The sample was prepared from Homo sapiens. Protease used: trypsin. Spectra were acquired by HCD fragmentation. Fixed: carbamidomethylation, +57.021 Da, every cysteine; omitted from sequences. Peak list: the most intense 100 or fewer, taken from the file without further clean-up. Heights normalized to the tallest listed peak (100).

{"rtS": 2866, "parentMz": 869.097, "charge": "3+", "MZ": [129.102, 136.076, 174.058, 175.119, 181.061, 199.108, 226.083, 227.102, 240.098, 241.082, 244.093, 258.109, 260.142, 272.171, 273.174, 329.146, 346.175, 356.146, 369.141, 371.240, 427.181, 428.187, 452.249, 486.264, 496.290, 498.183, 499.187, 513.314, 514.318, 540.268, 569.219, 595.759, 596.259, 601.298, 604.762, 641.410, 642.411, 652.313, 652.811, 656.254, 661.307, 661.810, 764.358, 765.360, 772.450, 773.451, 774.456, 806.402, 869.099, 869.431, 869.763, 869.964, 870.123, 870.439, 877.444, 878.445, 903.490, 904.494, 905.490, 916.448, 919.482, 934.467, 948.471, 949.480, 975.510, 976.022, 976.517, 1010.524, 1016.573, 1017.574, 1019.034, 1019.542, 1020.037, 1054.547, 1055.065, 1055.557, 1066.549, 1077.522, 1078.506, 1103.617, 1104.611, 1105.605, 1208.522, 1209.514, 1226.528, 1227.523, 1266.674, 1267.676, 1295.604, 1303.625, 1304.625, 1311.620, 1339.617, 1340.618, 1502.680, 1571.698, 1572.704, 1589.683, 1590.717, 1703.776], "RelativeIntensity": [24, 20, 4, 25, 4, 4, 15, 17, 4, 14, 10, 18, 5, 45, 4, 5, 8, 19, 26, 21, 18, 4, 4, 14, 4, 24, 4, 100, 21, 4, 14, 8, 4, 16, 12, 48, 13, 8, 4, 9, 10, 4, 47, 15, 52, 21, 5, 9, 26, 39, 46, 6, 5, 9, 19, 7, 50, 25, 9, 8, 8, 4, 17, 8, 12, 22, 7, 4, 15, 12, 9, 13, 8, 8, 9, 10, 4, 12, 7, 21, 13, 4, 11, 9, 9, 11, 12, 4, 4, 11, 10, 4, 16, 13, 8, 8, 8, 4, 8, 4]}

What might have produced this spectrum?
#1 [Gln->pyro-Glu]-QEQEASPDRTTLYSLMMKPIQR [99%]

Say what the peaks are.
mz,ion
136.076,imm. Y
175.119,y1
240.098,internal EQ-H2O
241.082,b2
258.109,internal EQ
260.142,internal MK
329.146,internal QEA
369.141,b3
452.249,y7++
496.290,y4-NH3
498.183,b4
499.187,b4 M+1
513.314,y4
514.318,y4 M+1
569.219,b5
604.762,b11-H2O++
641.410,y5
642.411,y5 M+1
656.254,b6
661.307,b12-H2O++
661.810,b12-H2O++ M+1
772.450,y6
773.451,y6 M+1
774.456,y6 M+2
869.099,precursor+++
869.431,precursor+++ M+1
869.763,precursor+++ M+2
903.490,y7
904.494,y7 M+1
905.490,y7 M+2
975.510,y16++
1010.524,y17-NH3++
1016.573,y8
1017.574,y8 M+1
1019.034,y17++
1019.542,y17++ M+1
1020.037,y17++ M+2
1054.547,y18++
1103.617,y9
1104.611,y9 M+1
1105.605,y9 M+2
1208.522,b11-H2O
1226.528,b11
1227.523,b11 M+1
1266.674,y10
1267.676,y10 M+1
1311.620,a12
1339.617,b12
1340.618,b12 M+1
1502.680,b13
1571.698,b14-H2O
1572.704,b14-H2O M+1

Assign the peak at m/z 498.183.
At m/z 498.183 the ion is b4, which denotes the first 4 residues (QEQE), charge 1+.

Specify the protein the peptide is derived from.
Rho guanine nucleotide exchange factor 10 (ARHGEF10, O15013), residues 545 to 566.

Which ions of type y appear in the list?
y1, y4, y5, y6, y7, y8, y9, y10, y16, y17 and y18.

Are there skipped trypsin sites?
No cut occurred after R9, so the count is 1.